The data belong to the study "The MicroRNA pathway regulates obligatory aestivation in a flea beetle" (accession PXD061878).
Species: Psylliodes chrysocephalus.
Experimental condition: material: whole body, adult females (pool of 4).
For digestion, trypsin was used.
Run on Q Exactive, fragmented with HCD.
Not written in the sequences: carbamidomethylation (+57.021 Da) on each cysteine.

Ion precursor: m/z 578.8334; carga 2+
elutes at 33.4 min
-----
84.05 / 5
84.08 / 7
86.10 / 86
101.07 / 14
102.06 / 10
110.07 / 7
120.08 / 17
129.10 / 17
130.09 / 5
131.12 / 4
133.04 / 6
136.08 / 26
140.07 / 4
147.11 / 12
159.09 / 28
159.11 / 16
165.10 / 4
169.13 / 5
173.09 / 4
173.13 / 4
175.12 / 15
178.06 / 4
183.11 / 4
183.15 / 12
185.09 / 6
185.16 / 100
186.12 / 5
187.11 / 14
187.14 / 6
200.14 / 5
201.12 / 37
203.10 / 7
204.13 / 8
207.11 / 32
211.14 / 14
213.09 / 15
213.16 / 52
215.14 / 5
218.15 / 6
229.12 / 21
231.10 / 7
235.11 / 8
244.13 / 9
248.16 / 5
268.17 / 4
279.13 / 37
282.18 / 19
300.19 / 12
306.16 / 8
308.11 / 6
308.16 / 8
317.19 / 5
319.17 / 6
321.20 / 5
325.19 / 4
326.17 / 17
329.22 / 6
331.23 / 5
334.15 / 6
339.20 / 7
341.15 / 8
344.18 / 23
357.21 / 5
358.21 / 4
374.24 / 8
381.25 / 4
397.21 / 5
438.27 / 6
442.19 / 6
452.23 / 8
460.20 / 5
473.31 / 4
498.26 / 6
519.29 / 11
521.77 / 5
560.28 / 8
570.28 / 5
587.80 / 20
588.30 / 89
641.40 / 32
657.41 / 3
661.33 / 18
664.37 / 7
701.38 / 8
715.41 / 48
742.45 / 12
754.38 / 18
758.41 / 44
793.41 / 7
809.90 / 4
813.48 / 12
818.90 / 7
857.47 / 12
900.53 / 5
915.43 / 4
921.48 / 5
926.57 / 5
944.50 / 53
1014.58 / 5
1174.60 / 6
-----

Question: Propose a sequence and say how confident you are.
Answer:
* ETLATPAVGIGK (99%)

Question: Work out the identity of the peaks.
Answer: 86.10 (Imm-L/I) | 641.40 (y7) | 344.18 (b3) | 129.10 (y1-H2O) | 326.17 (b3-H2O) | 213.09 (b2-H2O) | 187.11 (y2-NH3) | 813.48 (y9) | 742.45 (y8) | 300.19 (y3-NH3) | 147.11 (y1) | 102.06 (a1) | 204.13 (y2) | 374.24 (y4) | 84.08 (Imm-K-NH3) | 203.10 (a2) | 231.10 (b2) | 438.27 (internal PAVGI) | 498.26 (b5-H2O) | 84.05 (Imm-E-H2O) | 397.21 (b4-H2O) | 357.21 (y4-NH3) | 321.20 (y7++) | 130.09 (y1-NH3) | 926.57 (y10) | 186.12 (y2-H2O) | 268.17 (internal PAV) | 473.31 (y5) | 325.19 (internal PAVG)

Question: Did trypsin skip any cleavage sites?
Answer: Zero.